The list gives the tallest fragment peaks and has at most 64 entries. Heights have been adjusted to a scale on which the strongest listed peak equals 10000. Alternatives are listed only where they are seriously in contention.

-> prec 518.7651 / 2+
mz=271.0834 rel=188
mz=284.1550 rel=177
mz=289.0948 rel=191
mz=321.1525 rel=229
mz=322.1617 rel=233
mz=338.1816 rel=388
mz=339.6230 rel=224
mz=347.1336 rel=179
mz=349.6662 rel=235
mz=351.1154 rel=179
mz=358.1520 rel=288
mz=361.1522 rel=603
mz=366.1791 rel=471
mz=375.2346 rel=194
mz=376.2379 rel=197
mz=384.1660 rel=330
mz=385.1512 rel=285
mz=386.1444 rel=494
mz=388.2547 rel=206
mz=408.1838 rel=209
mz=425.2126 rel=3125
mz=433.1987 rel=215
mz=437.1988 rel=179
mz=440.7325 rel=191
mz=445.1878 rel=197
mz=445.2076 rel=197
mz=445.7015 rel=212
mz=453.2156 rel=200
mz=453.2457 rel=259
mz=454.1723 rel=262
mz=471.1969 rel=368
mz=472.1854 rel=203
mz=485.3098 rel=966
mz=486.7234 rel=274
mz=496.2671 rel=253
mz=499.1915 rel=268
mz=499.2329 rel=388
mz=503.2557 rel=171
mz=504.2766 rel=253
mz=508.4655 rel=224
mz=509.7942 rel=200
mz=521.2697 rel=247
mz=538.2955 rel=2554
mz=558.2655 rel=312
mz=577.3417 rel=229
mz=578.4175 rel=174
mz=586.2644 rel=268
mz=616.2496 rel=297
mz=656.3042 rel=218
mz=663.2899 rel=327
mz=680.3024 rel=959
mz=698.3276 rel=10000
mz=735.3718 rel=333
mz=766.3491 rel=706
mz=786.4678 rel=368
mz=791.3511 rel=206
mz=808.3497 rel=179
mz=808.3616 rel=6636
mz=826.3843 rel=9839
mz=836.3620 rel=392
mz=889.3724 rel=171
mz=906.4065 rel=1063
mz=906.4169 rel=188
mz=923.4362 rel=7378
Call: LPQC(cam)LSYR
Certainty: 0.50
Competing matches: IPQC(cam)LSYR - 0.50
Leucine and isoleucine cannot be told apart here.
Ion assignments under the best match:
mz=271.0834 rel=188 ann=?
mz=284.1550 rel=177 ann=?
mz=289.0948 rel=191 ann=int QC(cam)
mz=321.1525 rel=229 ann=y2-NH3
mz=322.1617 rel=233 ann=?
mz=338.1816 rel=388 ann=y2
mz=339.6230 rel=224 ann=?
mz=347.1336 rel=179 ann=?
mz=349.6662 rel=235 ann=y5^2
mz=351.1154 rel=179 ann=?
mz=358.1520 rel=288 ann=?
mz=361.1522 rel=603 ann=int C(cam)LS
mz=366.1791 rel=471 ann=?
mz=375.2346 rel=194 ann=?
mz=376.2379 rel=197 ann=?
mz=384.1660 rel=330 ann=?
mz=385.1512 rel=285 ann=?
mz=386.1444 rel=494 ann=int PQC(cam)
mz=388.2547 rel=206 ann=?
mz=408.1838 rel=209 ann=y3-NH3
mz=425.2126 rel=3125 ann=y3
mz=433.1987 rel=215 ann=?
mz=437.1988 rel=179 ann=?
mz=440.7325 rel=191 ann=?
mz=445.1878 rel=197 ann=?
mz=445.2076 rel=197 ann=?
mz=445.7015 rel=212 ann=?
mz=453.2156 rel=200 ann=y7-H2O^2
mz=453.2457 rel=259 ann=?
mz=454.1723 rel=262 ann=?
mz=471.1969 rel=368 ann=?
mz=472.1854 rel=203 ann=?
mz=485.3098 rel=966 ann=?
mz=486.7234 rel=274 ann=?
mz=496.2671 rel=253 ann=?
mz=499.1915 rel=268 ann=?
mz=499.2329 rel=388 ann=b4
mz=503.2557 rel=171 ann=?
mz=504.2766 rel=253 ann=?
mz=508.4655 rel=224 ann=?
mz=509.7942 rel=200 ann=?
mz=521.2697 rel=247 ann=y4-NH3
mz=538.2955 rel=2554 ann=y4
mz=558.2655 rel=312 ann=?
mz=577.3417 rel=229 ann=?
mz=578.4175 rel=174 ann=?
mz=586.2644 rel=268 ann=int PQC(cam)LS
mz=616.2496 rel=297 ann=?
mz=656.3042 rel=218 ann=?
mz=663.2899 rel=327 ann=?
mz=680.3024 rel=959 ann=?
mz=698.3276 rel=10000 ann=y5
mz=735.3718 rel=333 ann=?
mz=766.3491 rel=706 ann=?
mz=786.4678 rel=368 ann=?
mz=791.3511 rel=206 ann=?
mz=808.3497 rel=179 ann=?
mz=808.3616 rel=6636 ann=?
mz=826.3843 rel=9839 ann=y6
mz=836.3620 rel=392 ann=?
mz=889.3724 rel=171 ann=?
mz=906.4065 rel=1063 ann=?
mz=906.4169 rel=188 ann=y7-NH3
mz=923.4362 rel=7378 ann=y7

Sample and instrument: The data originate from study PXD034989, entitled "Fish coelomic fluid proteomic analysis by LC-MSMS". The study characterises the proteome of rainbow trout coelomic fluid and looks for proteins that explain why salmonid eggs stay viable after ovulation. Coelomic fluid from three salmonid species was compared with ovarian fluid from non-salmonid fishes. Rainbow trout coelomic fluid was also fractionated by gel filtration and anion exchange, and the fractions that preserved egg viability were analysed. Peptides were produced with trypsin as the protease. Which instrument? timsTOF Pro.